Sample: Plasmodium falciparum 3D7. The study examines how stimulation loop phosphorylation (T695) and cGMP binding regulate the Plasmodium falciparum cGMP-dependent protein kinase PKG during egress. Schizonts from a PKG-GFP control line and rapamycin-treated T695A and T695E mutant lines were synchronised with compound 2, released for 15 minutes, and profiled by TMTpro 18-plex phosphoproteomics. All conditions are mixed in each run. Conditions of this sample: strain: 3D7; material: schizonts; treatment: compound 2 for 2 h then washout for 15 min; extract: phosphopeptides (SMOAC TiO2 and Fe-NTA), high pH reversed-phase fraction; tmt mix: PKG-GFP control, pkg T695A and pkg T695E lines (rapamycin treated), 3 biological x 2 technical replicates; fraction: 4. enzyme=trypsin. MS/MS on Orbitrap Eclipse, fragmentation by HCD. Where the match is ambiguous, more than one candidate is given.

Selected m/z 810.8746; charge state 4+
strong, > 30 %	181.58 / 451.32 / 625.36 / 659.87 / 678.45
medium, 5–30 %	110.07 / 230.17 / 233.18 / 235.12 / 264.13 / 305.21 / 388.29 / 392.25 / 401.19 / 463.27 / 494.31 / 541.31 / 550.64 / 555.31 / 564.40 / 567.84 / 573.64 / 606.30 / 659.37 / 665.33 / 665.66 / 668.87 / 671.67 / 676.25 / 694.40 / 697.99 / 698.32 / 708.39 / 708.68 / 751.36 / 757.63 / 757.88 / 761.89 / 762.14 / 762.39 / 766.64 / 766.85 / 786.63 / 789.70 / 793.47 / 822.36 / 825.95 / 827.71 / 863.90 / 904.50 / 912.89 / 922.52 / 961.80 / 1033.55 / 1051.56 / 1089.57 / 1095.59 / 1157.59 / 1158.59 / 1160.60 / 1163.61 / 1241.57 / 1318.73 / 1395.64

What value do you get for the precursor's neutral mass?
That works out to 3239.469 Da: (m/z − 1.00728) × 4.

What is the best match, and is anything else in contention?
(tmtpro)-SYK(tmtpro)FDS(ph)PPHS(ph)C(cam)DEEDNIK(tmtpro)
Assignment confidence: very high, 99%

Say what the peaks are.
immonium H 110.07 | PH internal 235.12 | intact tag 305.21 | b1 392.25 | y1 451.32 | b3 2+ 494.31 | b2 555.31 | y2 564.40 | b4 2+ 567.84 | b5 2+ 625.36 | b6-H3PO4 2+ 659.87 | y3 678.45 | y9-H3PO4 2+ 698.32 | b7-H3PO4 2+ 708.39 | y10-H3PO4 2+ 766.85 | y4 793.47 | y12-H3PO4 2+ 863.90 | y5-H2O 904.50 | y12 2+ 912.89 | y5 922.52 | y6-H2O 1033.55 | y6 1051.56 | b6-H3PO4 1318.73 | y9-H3PO4 1395.64

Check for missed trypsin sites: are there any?
1, C-terminal to K3.